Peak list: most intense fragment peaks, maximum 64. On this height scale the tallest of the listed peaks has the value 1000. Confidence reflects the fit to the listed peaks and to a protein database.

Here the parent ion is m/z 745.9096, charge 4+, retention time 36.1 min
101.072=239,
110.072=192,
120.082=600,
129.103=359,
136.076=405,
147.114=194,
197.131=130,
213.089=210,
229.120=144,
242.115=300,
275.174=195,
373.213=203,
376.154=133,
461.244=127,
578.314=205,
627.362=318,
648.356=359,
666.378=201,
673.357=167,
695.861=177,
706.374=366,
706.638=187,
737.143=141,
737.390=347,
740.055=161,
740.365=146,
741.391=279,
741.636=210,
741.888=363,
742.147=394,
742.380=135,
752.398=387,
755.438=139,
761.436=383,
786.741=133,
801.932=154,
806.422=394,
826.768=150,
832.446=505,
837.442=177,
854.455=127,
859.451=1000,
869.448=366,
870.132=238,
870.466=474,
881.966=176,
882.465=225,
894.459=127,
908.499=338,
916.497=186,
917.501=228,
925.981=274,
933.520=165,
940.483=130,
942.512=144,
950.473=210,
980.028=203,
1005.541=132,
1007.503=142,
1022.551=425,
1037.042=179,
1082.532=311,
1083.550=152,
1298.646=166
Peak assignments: 147.114 y1 +K, 275.174 y3 +GA, 648.356 y6 +NKM, 761.436 y7 +L, 908.499 y8 +F, 1022.551 y9 +N, 786.741 y21^3, 832.446 y22^3 +H, 870.132 y23^3 +I, 373.213 b4, 737.390 b7 +IHN, 695.861 b13^2, 752.398 b14^2 +I, 801.932 b15^2 +V, 859.451 b16^2 +D, 980.028 b18^2 +LQ, 1037.042 b19^2 +N, 129.103 y1-H2O, 1005.541 y9-NH3, 242.115 b3-H2O, 741.391 prec-H2O^4, 741.636 prec-NH3^4, 229.120 internal DL, 101.072 immonium Q, 110.072 immonium H, 120.082 immonium F, 741.888 prec-NH3^4 iso1, 870.466 y23^3 iso1
ID: GTTLIHNAAREPEIVDLQNFLNKMGAK
Confidence: 90%
Other contenders: nothing close
Molecular formula: C130H214N38O40S
Calculated mass: 2979.5600 Da
Intensity explained: 54%
Backbone bonds with an ion: 14 of 26
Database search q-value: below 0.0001
From protein: UDP-N-acetylglucosamine 1-carboxyvinyltransferase (murA, A0A8S0Y4E0)
Organism: Acididesulfobacillus acetoxydans
Precursor neutral mass: 2979.609 Da

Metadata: The sample material stems from Acididesulfobacillus acetoxydans. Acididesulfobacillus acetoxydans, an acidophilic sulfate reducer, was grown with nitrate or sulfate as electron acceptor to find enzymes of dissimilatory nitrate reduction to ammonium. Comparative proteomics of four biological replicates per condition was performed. The sample: strain: DSM 29876; material: cells; medium: anoxic basal medium with glycerol and yeast extract; time: mid-exponential phase; treatment: sulfate as electron acceptor (20 mM sulfate). Enzymatic digestion was performed using trypsin. Recorded with HCD fragmentation (instrument: Orbitrap Exploris 480).